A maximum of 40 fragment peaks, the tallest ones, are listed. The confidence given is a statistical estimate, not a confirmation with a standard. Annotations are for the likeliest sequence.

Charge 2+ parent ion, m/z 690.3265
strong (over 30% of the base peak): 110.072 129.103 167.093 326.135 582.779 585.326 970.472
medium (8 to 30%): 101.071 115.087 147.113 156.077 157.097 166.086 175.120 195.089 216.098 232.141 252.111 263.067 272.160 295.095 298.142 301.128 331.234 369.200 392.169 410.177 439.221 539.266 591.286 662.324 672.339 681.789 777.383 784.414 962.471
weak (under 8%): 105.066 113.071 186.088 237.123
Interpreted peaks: imm(Q) (101.07), imm(H) (110.07), y1 (175.12), b2 (216.10), y2 (232.14), SAI internal (272.16), y3 (369.20), b3-H2O (392.17), b3 (410.18), y11++ (582.78), y8 (784.41), y10 (970.47)
Plausible peptides:
- SQH(cam)GESGSAIHGR	fair

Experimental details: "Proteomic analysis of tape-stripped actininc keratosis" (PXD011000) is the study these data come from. The sample derives from Homo sapiens. Conditions of this sample: material: skin stratum corneum (tape strip); clinical group: actinic keratosis lesion. Cleavage enzyme: trypsin. Fragment spectra were generated by HCD and measured on Q Exactive.